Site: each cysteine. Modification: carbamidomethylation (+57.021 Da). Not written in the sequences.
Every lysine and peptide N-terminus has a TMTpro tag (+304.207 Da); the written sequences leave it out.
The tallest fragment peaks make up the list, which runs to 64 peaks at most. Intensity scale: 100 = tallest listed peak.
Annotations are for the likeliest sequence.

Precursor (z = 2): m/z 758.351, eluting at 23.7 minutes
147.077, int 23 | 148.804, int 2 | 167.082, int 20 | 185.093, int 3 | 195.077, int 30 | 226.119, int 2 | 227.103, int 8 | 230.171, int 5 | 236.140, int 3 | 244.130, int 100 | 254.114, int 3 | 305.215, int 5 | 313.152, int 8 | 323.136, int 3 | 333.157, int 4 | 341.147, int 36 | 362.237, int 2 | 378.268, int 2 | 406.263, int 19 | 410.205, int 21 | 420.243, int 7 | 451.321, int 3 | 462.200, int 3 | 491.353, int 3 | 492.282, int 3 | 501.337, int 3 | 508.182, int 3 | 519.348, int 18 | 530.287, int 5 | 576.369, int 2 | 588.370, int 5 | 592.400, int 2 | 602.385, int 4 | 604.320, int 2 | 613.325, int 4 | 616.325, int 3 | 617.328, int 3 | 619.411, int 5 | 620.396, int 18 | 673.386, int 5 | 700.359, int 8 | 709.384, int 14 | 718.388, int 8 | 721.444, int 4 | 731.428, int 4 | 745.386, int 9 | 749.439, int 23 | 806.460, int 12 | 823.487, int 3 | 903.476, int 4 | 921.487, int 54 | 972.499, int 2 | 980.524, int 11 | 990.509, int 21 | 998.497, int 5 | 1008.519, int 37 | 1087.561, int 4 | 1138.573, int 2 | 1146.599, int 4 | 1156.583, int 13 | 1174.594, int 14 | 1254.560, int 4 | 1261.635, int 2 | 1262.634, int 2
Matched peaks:
- y(1), 147.077
- internal-SP-H2O, 167.082
- internal-SP, 185.093
- y(2)-H2O, 226.119
- y(2)-NH3, 227.103
- y(2), 244.130
- cleaved tag, 305.215
- y(3)-H3PO4, 313.152
- a(1), 378.268
- b(1), 406.263
- y(4)-H3PO4, 410.205
- a(2), 491.353
- b(2)-H2O, 501.337
- y(4), 508.182
- b(2), 519.348
- a(3), 592.400
- b(3)-H2O, 602.385
- b(3), 620.396
- a(4), 721.444
- b(4)-H2O, 731.428
- b(4), 749.439
- b(5), 806.460
- b(6)-H2O, 903.476
- b(6), 921.487
- a(7), 980.524
- b(7)-H2O, 990.509
- b(7), 1008.519
- b(8)-H2O, 1087.561
- b(9)-H3PO4, 1174.594
- b(9)-H2O, 1254.560
Top candidate: TLTEGDSPS[+79.9663]PQ - 99%
Modifications: phosphorylation on S9 | Formula: C54[13C]7H100N13[15N]2O27P | Share of listed intensity explained: 68% | Bonds covered: 9 of 10 | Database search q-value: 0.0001 | Source protein: Transmembrane ascorbate-dependent reductase CYB561 (Cyb561, Q60720) | Taxon: Mus musculus | Measured neutral mass: 1514.687 Da | Residues whose order the peaks leave open: P8-S9

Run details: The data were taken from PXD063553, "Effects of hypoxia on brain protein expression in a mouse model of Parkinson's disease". Taxonomy: Mus musculus. Experimental condition: strain: C57BL/6J; material: substantia nigra; extract: phosphopeptide enrichment (Fe-NTA); method: TMTpro multiplex, Orbitrap LC-MS/MS; mixed conditions: alpha-synuclein monomer or preformed fibril injection, normoxia (21% oxygen) or hypoxia (11% oxygen). Enzyme: trypsin. Acquired with HCD fragmentation.